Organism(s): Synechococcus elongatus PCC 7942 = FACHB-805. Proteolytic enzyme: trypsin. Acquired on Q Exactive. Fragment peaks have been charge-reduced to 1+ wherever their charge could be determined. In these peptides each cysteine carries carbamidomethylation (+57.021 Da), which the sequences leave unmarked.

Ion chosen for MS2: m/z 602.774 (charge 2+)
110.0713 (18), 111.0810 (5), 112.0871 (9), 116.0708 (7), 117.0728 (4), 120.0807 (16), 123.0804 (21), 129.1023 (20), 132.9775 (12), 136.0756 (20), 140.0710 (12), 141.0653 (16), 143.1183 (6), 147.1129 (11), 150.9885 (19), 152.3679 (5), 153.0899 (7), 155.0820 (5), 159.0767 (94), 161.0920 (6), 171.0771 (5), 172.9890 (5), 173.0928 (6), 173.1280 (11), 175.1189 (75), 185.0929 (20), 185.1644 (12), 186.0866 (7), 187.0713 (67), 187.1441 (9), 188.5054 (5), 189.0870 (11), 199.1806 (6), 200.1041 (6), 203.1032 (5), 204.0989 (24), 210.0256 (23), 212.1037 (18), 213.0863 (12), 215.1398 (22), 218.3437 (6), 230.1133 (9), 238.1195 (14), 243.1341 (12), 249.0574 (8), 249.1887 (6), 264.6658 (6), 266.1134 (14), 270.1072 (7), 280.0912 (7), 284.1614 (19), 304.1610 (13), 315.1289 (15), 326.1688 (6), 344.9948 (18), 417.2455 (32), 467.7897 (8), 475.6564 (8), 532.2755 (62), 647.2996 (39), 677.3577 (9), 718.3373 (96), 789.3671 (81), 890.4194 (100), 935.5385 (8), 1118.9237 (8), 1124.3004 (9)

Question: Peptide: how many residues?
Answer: It has 11 residues.

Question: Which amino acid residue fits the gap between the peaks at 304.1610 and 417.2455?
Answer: That is a gap of 113.0845, so it matches leucine or isoleucine (L/I) (residue mass 113.0841).

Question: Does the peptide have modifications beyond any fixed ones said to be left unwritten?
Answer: No, none.

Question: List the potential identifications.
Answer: {"DAQTAADDLER": 0.99}

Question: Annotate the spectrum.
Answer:
112.09	imm R-NH3
155.08	int TA-H2O
159.08	a2
173.09	int TA
175.12	y1
187.07	b2
200.10	int AQ
212.10	int QT-H2O
215.14	int LE-CO
230.11	int QT
243.13	int LE
304.16	y2
315.13	b3
417.25	y3
532.28	y4
647.30	y5
718.34	y6
789.37	y7
890.42	y8

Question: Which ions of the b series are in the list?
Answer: b2 and b3.

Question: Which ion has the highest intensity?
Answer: m/z 890.4194 is assigned as y8, that is, the last 8 residues (TAADDLER), charge 1+.

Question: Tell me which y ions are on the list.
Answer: y1, y2, y3, y4, y5, y6, y7 and y8.

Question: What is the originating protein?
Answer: FIST C-domain domain-containing protein (Synpcc7942_0360, Q31RC7), residues 307 to 317 (not unique: other genes encoding it, 1).